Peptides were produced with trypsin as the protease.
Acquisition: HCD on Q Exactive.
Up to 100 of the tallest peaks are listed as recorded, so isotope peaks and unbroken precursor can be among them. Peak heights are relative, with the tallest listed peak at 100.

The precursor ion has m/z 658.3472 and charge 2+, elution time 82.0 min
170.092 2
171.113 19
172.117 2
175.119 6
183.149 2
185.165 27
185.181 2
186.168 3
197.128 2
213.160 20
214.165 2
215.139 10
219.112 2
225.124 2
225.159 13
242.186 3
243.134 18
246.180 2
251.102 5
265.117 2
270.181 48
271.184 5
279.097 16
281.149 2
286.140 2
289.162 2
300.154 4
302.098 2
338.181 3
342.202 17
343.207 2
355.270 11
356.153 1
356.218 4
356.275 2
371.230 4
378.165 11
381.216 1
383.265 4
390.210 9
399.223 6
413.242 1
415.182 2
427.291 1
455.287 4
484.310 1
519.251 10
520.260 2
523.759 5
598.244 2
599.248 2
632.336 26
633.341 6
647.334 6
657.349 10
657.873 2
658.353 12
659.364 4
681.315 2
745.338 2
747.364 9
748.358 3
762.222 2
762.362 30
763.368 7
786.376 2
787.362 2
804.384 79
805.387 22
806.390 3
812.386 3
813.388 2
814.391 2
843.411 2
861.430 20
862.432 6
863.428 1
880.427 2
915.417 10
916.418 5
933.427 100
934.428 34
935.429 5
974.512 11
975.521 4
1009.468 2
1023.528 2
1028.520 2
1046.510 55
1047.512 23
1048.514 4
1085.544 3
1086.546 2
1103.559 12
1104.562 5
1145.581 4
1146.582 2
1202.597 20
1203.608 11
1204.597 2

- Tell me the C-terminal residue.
  Arginine, i.e. R.

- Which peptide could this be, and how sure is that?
  - IGVIEGDLETNR	99%

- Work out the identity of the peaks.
  171.113 is b2; 172.117 is b2 13C; 175.119 is y1; 185.165 is int(VI-CO); 186.168 is int(VI-CO) 13C; 213.160 is int(VI); 214.165 is int(VI) 13C; 215.139 is int(IE-CO); 225.124 is int(IE-H2O); 242.186 is a3; 243.134 is int(IE); 270.181 is b3; 271.184 is b3 13C; 286.140 is int(GDL); 289.162 is y2; 300.154 is int(IEG); 302.098 is int(EGD); 342.202 is int(VIE); 343.207 is int(VIE) 13C; 355.270 is a4; 356.275 is a4 13C; 383.265 is b4; 390.210 is y3; 399.223 is int(GVIE); 415.182 is int(IEGD); 519.251 is y4; 523.759 is y9++; 632.336 is y5; 633.341 is y5 13C; 747.364 is y6; 786.376 is y7-H2O; 787.362 is y7-NH3; 804.384 is y7; 805.387 is y7 13C; 806.390 is y7 13C2; 915.417 is y8-H2O; 916.418 is y8-H2O 13C; 933.427 is y8; 934.428 is y8 13C; 935.429 is y8 13C2; 1046.510 is y9; 1047.512 is y9 13C; 1048.514 is y9 13C2; 1145.581 is y10; 1146.582 is y10 13C; 1202.597 is y11; 1203.608 is y11 13C

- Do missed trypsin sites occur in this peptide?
  No.